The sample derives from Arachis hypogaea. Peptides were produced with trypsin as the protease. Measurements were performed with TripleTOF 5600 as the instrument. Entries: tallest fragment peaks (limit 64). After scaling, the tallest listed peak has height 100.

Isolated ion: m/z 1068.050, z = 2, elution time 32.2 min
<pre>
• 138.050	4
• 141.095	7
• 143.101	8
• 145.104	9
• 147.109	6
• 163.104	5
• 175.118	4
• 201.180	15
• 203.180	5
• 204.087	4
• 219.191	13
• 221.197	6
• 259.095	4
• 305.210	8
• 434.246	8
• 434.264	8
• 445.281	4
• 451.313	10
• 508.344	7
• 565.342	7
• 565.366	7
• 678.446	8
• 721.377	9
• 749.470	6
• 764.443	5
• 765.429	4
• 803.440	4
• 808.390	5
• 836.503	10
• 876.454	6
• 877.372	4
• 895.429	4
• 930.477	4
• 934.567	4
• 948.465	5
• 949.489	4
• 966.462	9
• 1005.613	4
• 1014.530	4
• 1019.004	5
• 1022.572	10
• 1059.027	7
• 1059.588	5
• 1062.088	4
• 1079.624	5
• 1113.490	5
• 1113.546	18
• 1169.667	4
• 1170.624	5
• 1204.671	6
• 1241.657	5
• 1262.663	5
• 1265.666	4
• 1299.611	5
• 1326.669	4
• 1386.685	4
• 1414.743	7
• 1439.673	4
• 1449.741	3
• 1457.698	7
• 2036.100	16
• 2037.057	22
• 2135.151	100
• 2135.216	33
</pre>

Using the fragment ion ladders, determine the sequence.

Charge 2+ and m/z 1068.050 put the neutral mass of the precursor at 2134.085 Da.

Reading from the C-terminal end, the y series starts at water plus a proton (19.018):
y1 451.313: +432.295 = K(+304.21)
y2 508.344: +57.031 = G
y3 565.366: +57.022 = G
y4 678.446: +113.080 = L/I
y5 749.470: +71.024 = A
y6 836.503: +87.033 = S
y8 1169.667: +333.164 = a mass that would fit F + W
Remaining mass between the last y ion and MH+: 965.43 = a stretch of undetermined residues

We read the b series from the N-terminus, starting from a proton (1.007):
b1 434.264: +433.257 = E with the terminal +304.21
b(n) 721.377: +287.113 = a mass that would fit T + W
b(n) 808.390: +87.013 = S
b(n) 895.429: +87.039 = S
b(n) 966.462: +71.033 = A
b(n) 1113.546: +147.084 = F
b(n) 1299.611: +186.065 = W
b(n) 1457.698: +158.087 = a mass that would fit A + S, or G + T

These steps get as far as [iTRAQ8plex]-E<gap 287.113>SSAFWSALGGK[iTRAQ8plex], leaving the gaps open. L stands for leucine or isoleucine, which have the same mass.

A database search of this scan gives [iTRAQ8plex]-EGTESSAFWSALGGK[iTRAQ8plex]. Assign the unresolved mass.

The gap of 287.113 is GTE, calculated 287.112.
The whole peptide comes to 2134.116 Da, against 2134.085 measured.

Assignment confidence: very strong
Explained peaks: 305.210: tag ion, 434.264: b1, 451.313: y1, 508.344: y2, 565.366: y3, 678.446: y4, 721.377: b4, 749.470: y5, 808.390: b5, 836.503: y6, 895.429: b6, 948.465: b7-H2O, 966.462: b7, 1113.546: b8, 1169.667: y8, 1299.611: b9, 1414.743: y11, 1439.673: b11-H2O, 1457.698: b11